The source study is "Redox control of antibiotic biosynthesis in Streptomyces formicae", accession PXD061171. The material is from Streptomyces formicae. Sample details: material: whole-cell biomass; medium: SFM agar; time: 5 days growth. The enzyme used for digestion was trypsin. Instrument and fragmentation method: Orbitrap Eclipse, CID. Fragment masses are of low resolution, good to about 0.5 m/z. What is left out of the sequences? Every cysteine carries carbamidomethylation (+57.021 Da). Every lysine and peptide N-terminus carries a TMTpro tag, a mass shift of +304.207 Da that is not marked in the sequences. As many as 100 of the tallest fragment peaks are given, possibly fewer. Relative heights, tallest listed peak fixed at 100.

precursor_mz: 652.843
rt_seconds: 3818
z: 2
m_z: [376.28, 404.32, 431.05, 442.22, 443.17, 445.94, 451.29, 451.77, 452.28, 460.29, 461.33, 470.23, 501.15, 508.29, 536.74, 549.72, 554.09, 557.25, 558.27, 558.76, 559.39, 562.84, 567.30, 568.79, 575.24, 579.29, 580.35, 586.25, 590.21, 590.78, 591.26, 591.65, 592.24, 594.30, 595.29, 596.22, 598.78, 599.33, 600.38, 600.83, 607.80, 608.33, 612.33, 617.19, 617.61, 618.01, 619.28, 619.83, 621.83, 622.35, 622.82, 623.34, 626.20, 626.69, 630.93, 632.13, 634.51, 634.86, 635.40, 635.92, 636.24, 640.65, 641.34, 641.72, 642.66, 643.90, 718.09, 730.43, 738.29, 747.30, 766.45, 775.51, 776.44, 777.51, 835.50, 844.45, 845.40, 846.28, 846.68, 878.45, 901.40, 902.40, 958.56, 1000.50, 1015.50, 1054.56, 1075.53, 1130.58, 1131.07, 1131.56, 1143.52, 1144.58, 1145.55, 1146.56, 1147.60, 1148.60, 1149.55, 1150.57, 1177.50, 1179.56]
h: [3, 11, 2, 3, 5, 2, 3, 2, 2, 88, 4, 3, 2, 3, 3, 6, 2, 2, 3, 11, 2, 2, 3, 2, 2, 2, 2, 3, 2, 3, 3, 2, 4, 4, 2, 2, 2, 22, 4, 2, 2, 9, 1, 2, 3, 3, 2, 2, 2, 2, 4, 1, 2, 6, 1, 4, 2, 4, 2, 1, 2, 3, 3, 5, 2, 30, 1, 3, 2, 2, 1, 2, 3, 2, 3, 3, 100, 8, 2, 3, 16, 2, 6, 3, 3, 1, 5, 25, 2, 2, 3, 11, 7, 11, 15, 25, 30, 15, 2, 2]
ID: VYYDLGDR 99%
Modifications: only the fixed ones | Theoretical neutral mass: 1303.6733 Da | Explained intensity: 47% | Taxon: Streptomyces formicae | Measured neutral mass: 1303.671 Da | Stretches of unproven order: none
Peak labels: a1 376.28, b1 404.32, y4 460.29, y4 isotope 461.33, y5-NH3 558.27, b2 567.30, y5 575.24, prec-H2O++ 643.90, b3 730.43, b4 845.40, b4 isotope 846.28, y7 901.40, y7 isotope 902.40, b5 958.56, b6 1015.50, b7 1130.58